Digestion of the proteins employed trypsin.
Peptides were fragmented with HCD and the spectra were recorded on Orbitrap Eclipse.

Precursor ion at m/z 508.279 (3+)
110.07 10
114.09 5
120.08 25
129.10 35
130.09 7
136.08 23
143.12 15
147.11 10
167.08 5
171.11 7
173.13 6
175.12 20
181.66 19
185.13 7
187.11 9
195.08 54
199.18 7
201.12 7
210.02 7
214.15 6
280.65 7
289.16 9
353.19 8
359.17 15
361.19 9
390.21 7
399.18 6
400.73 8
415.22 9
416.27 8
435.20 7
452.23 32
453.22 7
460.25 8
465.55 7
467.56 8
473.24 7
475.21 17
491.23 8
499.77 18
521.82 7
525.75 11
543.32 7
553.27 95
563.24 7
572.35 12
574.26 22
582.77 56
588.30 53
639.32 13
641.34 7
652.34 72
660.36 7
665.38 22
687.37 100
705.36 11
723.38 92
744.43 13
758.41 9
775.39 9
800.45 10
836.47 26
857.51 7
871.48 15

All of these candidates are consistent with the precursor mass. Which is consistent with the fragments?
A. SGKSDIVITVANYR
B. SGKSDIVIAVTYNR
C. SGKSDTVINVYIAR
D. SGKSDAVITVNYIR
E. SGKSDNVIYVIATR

B, that is, SGKSDIVIAVTYNR. Count the b and y ions that match: 9 for A, 13 for B, 2 for C, 3 for D and 2 for E.

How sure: secure
What each peak is: 136.08 = imm(Y) | 143.12 = internal AV-CO | 171.11 = internal AV | 173.13 = internal VT-CO | 175.12 = y1 | 185.13 = internal IA | 201.12 = internal VT | 289.16 = y2 | 353.19 = y6-H2O++ | 400.73 = b8++ | 435.20 = y3-NH3 | 452.23 = y3 | 475.21 = b5 | 553.27 = y4 | 588.30 = b6 | 652.34 = y5 | 687.37 = b7 | 705.36 = y6-H2O | 723.38 = y6 | 800.45 = b8 | 836.47 = y7 | 871.48 = b9